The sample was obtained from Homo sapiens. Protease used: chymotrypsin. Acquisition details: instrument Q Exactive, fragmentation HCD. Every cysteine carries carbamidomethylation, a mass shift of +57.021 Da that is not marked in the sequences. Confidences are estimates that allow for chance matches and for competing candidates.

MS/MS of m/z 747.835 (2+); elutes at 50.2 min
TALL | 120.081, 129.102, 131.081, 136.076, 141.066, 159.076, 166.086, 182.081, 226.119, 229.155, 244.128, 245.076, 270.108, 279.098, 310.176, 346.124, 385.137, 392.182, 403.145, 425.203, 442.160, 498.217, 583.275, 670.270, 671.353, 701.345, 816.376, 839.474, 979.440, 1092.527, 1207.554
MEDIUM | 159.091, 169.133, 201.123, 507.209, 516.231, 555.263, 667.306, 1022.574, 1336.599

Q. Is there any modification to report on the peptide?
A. The answer is no.

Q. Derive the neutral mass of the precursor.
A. With 1.00728 as the proton mass, (m/z − 1.00728) × 2 = 1493.655 Da.

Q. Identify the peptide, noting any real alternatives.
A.
#1 GTEDLYDYIDKY: 0.99

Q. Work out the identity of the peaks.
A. 131.081 = a2; 136.076 = immonium Y; 141.066 = b2-H2O; 159.076 = b2; 182.081 = y1; 244.128 = internal DK; 245.076 = internal ED; 270.108 = b3-H2O; 279.098 = internal YD; 310.176 = y2; 346.124 = internal TED; 385.137 = b4-H2O; 392.182 = internal DLY; 403.145 = b4; 425.203 = y3; 442.160 = internal YDY; 498.217 = b5-H2O; 507.209 = internal DLYD; 516.231 = b5; 701.345 = y5; 816.376 = y6; 979.440 = y7; 1092.527 = y8; 1207.554 = y9; 1336.599 = y10

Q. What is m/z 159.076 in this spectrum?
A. m/z 159.076: b2, the first 2 residues (GT), charge 1+.

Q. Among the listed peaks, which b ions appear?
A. b2, b4 and b5.

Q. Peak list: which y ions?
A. y1, y2, y3, y5, y6, y7, y8, y9 and y10.